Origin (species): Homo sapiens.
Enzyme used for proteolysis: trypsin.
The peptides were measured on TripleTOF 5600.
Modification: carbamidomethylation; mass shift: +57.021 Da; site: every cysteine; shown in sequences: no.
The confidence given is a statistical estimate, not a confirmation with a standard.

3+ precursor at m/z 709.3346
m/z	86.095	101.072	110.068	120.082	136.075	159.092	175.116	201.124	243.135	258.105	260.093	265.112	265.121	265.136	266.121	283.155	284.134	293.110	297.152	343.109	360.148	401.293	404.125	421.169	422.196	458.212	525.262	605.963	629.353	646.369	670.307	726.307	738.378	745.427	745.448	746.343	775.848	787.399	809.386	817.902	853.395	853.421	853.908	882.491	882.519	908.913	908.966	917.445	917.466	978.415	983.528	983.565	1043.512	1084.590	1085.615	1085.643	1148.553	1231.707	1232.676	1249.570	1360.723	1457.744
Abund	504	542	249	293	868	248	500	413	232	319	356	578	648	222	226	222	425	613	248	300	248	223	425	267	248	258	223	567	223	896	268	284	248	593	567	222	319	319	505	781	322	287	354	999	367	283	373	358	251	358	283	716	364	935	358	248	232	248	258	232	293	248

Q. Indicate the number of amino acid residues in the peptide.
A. The peptide has 17 residues.

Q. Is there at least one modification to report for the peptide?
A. The answer is no.

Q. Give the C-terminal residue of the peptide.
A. Arginine (R)

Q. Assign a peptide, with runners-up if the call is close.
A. YEQACNEFTTHVMNLLR (99%)

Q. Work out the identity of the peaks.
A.
y7 882.491
y9 1084.590
y5 646.369
immonium Y 136.075
y13++ 817.902
a2 265.121
b2 293.110
y6 745.448
immonium Q 101.072
y13-NH3++ 809.386
immonium L/I 86.095
y1 175.116
int. CNE 404.125
y15++ 917.445
immonium F 120.082
y11 1360.723
y14++ 853.421
y15-NH3++ 908.913
y8 983.528
b3 421.169
y12-NH3 1457.744
y3 401.293
y5-NH3 629.353